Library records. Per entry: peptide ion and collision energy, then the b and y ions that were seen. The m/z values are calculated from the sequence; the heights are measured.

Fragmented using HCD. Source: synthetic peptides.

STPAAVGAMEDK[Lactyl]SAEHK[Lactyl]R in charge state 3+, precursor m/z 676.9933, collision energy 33
175.119  47 (y1), 189.087  34 (b2),
256.651  2 (y3++), 286.140  5 (b3),
375.235  17 (y2), 500.265  7 (y7++),
512.294  28 (y3), 557.778  8 (y8++),
615.787  5 (b12++), 622.299  14 (y9++),
641.337  21 (y4), 687.820  26 (y10++),
712.374  28 (y5), 723.338  20 (y11++),
751.849  100 (y12++), 799.406  51 (y6),
801.383  40 (y13++), 836.902  52 (y14++),
872.420  44 (y15++), 920.947  25 (y16++),
999.522  25 (y7), 1114.549  34 (y8),
1243.591  30 (y9), 1374.632  22 (y10),
1445.669  4 (y11), 1502.690  31 (y12),
1601.759  4 (y13)

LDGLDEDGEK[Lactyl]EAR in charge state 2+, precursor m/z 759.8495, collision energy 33
175.119  24 (y1), 229.118  31 (b2),
246.156  13 (y2), 286.140  59 (b3),
375.199  12 (y3), 399.224  3 (b4),
514.251  5 (b5), 575.315  12 (y4),
704.357  7 (y5), 761.379  61 (y6),
876.406  55 (y7), 1005.448  44 (y8),
1120.475  100 (y9), 1233.559  7 (y10),
1290.581  27 (y11), 1405.608  19 (y12)

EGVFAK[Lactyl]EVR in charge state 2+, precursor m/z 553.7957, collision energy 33
175.119  19 (y1), 187.071  29 (b2),
274.187  19 (y2), 286.140  11 (b3),
302.177  3 (y4++), 337.695  5 (y5++),
403.230  21 (y3), 411.229  13 (y6++),
433.208  1 (b4), 460.764  1 (y7++),
603.346  56 (y4), 674.383  88 (y5),
821.452  100 (y6), 920.520  7 (y7),
977.541  5 (y8)

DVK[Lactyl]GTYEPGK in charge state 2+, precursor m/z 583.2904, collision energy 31
147.113  25 (y1), 204.134  12 (y2),
215.103  35 (b2), 301.187  100 (y3),
415.219  16 (b3), 430.230  7 (y4),
433.201  4 (b7++), 476.243  32 (y8++),
510.238  10 (b9++), 525.777  1 (y9++),
573.288  1 (b5), 593.293  8 (y5),
694.341  17 (y6), 736.351  5 (b6),
751.362  58 (y7), 865.394  1 (b7),
951.478  27 (y8), 962.447  1 (b8),
1019.468  1 (b9), 1050.547  1 (y9)

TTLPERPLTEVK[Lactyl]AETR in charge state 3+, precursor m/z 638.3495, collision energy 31
203.103  20 (b2), 276.167  10 (y2),
316.187  1 (b3), 338.685  1 (y5++),
388.219  2 (y6++), 405.209  2 (y3),
413.239  1 (b4), 452.740  1 (y7++),
476.246  8 (y4), 505.287  1 (b9++),
619.343  1 (b11++), 676.362  9 (y5),
686.383  4 (y11++), 750.904  5 (y12++),
775.431  6 (y6), 795.436  1 (b7),
799.431  100 (y13++), 855.973  34 (y14++),
869.965  1 (b15++), 904.473  2 (y7),
906.497  4 (y15++), 908.520  1 (b8),
1005.521  1 (y8), 1009.568  1 (b9),
1138.610  1 (b10), 1215.658  5 (y10)

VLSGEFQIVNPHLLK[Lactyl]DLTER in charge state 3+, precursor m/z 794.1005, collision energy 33
175.119  21 (y1), 213.160  46 (b2),
300.192  9 (b3), 304.162  3 (y2),
357.213  4 (b4), 405.209  6 (y3),
486.256  4 (b5), 518.293  24 (y4),
598.835  29 (y9++), 633.320  16 (y5),
633.324  16 (b6), 647.362  44 (y10++),
704.383  12 (y11++), 753.917  23 (y12++),
761.383  7 (b7), 810.459  25 (y13++),
833.436  19 (y6), 874.489  12 (y14++),
874.491  12 (b15++), 946.520  40 (y7),
948.023  18 (y15++), 1012.544  3 (y16++),
1041.055  13 (y17++), 1059.604  36 (y8),
1084.571  29 (y18++), 1141.113  3 (y19++),
1196.663  16 (y9), 1293.716  100 (y10),
1407.759  46 (y11), 1506.828  28 (y12),
1619.911  7 (y13), 1747.970  2 (y14),
1747.974  2 (b15)

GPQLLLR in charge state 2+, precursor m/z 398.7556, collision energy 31
155.081  49 (b2), 175.119  47 (y1),
283.140  17 (b3), 288.203  22 (y2),
321.719  1 (y5++), 370.245  35 (y6++),
396.224  6 (b4), 401.287  51 (y3),
509.308  4 (b5), 514.371  100 (y4),
622.392  1 (b6), 642.430  74 (y5),
739.482  1 (y6)

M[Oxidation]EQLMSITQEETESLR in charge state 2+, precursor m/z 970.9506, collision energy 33
175.119  26 (y1), 277.085  36 (b2),
288.203  7 (y2), 375.235  17 (y3),
405.144  88 (b3), 504.278  6 (y4),
518.228  31 (b4), 605.325  14 (y5),
649.268  6 (b5), 734.368  15 (y6),
863.411  17 (y7), 991.469  22 (y8),
1092.517  85 (y9), 1205.601  28 (y10),
1292.633  100 (y11), 1423.673  81 (y12),
1536.757  28 (y13), 1664.816  5 (y14)

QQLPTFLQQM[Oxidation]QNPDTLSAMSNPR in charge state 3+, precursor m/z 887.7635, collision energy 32
175.119  8 (y1), 257.124  23 (b2),
272.172  100 (y2), 370.208  20 (b3),
386.215  8 (y3), 467.261  1 (b4),
473.247  15 (y4), 546.261  1 (y10++),
568.309  3 (b5), 594.788  6 (y11++),
604.287  13 (y5), 651.809  1 (y12++),
675.324  17 (y6), 715.377  12 (b6),
762.356  34 (y7), 789.356  2 (y14++),
828.461  6 (b7), 853.385  2 (y15++),
875.440  9 (y8), 917.415  1 (y16++),
956.520  1 (b8), 976.488  16 (y9),
1047.491  1 (y18++), 1084.579  3 (b9),
1091.515  5 (y10), 1146.541  1 (y20++),
1188.568  49 (y11), 1231.614  1 (b10),
1302.611  9 (y12), 1359.673  1 (b11),
1430.669  4 (y13), 1473.715  1 (b12),
1577.705  2 (y14), 1705.763  1 (y15),
1833.822  1 (y16)

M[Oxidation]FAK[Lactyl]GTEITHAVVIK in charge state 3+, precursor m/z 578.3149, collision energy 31
147.113  100 (y1), 260.197  38 (y2),
295.111  28 (b2), 333.719  4 (y6++),
359.265  20 (y3), 366.148  66 (b3),
384.242  14 (y7++), 440.784  4 (y8++),
458.334  22 (y4), 505.306  19 (y9++),
529.371  9 (y5), 566.264  8 (b4),
584.340  42 (y11++), 623.286  5 (b5),
666.430  23 (y6), 684.398  50 (y12++),
719.917  20 (y13++), 724.333  2 (b6),
737.374  5 (b13++), 767.477  46 (y7),
793.451  15 (y14++), 880.561  13 (y8),
966.460  1 (b8), 1009.604  8 (y9),
1110.652  2 (y10), 1167.673  36 (y11),
1275.604  1 (b11)

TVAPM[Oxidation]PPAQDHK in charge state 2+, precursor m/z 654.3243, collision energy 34
147.113  3 (y1), 201.123  29 (b2),
272.160  5 (b3), 284.172  12 (y2),
396.704  7 (y7++), 399.199  1 (y3),
470.221  5 (y8++), 518.748  29 (y9++),
554.266  8 (y10++), 598.294  3 (y5),
695.347  11 (y6), 792.400  100 (y7),
939.435  5 (y8), 1036.488  15 (y9),
1107.525  4 (y10)

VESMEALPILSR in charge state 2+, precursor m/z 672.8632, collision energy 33
175.119  19 (y1), 229.118  41 (b2),
262.151  6 (y2), 316.150  23 (b3),
375.235  7 (y3), 488.319  3 (y4),
585.372  100 (y5), 698.456  35 (y6),
769.493  57 (y7), 898.536  52 (y8),
1029.576  25 (y9), 1116.608  82 (y10),
1245.651  7 (y11)

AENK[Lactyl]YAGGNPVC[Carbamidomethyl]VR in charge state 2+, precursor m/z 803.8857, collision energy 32
175.119  54 (y1), 201.087  32 (b2),
274.187  13 (y2), 315.130  24 (b3),
432.198  1 (b8++), 515.246  100 (b4),
678.309  8 (b5), 703.846  2 (y12++),
749.346  6 (b6), 768.367  1 (y13++),
801.404  20 (y7), 806.368  1 (b7),
858.425  32 (y8), 863.389  2 (b8),
977.432  3 (b9), 1173.553  1 (b11)